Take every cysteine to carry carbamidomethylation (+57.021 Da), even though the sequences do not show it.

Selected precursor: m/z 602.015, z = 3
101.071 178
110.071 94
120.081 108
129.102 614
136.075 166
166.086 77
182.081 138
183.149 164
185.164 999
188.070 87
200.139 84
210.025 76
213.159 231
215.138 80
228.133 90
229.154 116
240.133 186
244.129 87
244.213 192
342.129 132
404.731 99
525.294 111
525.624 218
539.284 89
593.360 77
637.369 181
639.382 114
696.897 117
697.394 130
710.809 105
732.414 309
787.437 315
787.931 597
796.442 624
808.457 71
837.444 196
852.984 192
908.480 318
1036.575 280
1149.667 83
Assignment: VIQADKIKAAEIRSVY
Probability: 99%
Next best: none
Chemical formula: C81H138N22O24 | Monoisotopic mass: 1803.0254 Da | Share of listed intensity explained: 66% | Backbone bonds with an ion: 11 of 15 | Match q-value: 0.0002 | Taxon: Homo sapiens | Residues the ladder does not order: A10-E11, I12-V15
Fragment matches: 101.071 imm Q; 136.075 imm Y; 182.081 y(1); 185.164 a(2); 200.139 internal KA; 213.159 b(2); 244.129 internal DK; 637.369 y(5); 639.382 y(11)++; 696.897 y(12)++; 697.394 y(12)++ isotope; 732.414 y(13)++; 787.437 y(14)-H2O++; 787.931 y(14)-NH3++; 796.442 y(14)++; 837.444 y(7); 852.984 y(15)++; 908.480 y(8); 1036.575 y(9); 1149.667 y(10)

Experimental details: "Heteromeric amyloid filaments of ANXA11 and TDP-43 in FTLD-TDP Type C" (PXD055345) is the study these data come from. The sample under study is from Homo sapiens. Sample conditions: material: prefrontal cortex, sarkosyl-insoluble filament extract; clinical group: FTLD-TDP type C; extract: sarkosyl-insoluble, chymotrypsin digest; fraction: 1. Protein digestion was performed with chymotrypsin. The peptide ions were fragmented by HCD; the mass spectrometer was Q Exactive Plus.